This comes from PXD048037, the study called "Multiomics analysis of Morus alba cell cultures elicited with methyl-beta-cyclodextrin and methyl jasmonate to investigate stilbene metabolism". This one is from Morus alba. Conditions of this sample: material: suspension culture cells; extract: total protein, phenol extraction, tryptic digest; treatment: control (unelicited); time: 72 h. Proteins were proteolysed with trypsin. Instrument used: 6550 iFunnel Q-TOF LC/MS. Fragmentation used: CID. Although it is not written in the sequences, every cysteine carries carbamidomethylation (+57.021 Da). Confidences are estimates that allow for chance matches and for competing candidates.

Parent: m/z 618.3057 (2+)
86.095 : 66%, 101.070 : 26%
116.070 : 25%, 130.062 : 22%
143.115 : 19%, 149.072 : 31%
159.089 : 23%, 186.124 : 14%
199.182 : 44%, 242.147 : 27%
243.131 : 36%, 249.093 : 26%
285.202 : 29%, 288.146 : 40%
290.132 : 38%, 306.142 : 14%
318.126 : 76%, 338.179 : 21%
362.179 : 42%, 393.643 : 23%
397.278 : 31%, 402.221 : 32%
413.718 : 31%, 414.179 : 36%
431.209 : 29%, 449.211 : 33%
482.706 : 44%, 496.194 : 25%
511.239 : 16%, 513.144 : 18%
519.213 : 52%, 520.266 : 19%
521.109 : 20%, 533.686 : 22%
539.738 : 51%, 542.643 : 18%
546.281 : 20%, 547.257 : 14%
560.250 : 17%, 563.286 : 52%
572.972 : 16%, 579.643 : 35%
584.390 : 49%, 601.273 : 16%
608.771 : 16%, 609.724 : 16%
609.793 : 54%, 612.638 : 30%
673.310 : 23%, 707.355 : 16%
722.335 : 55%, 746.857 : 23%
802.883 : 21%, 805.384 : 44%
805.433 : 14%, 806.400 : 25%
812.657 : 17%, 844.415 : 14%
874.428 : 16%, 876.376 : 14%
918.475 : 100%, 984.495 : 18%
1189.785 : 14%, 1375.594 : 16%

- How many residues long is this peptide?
  9 residues long.

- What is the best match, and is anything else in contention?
  WMLQNPQYR
Match confidence: probable
Alternatives: none

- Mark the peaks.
  * 86.10 = imm. L/I
* 101.07 = imm. Q
* 159.09 = imm. W
* 290.13 = a2
* 318.13 = b2
* 338.18 = y2
* 431.21 = b3
* 449.21 = y3-17
* 563.29 = y4
* 609.79 = p-17^2
* 673.31 = b5
* 805.38 = y6
* 918.48 = y7

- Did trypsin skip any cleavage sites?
  Count: 0.

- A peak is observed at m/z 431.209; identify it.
  Ion b3 is the peak at m/z 431.209: the first 3 residues (WML), charge 1+.

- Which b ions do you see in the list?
  b2, b3 and b5.

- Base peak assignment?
  What appears at m/z 918.475 is y7, namely the last 7 residues (LQNPQYR), charge 1+.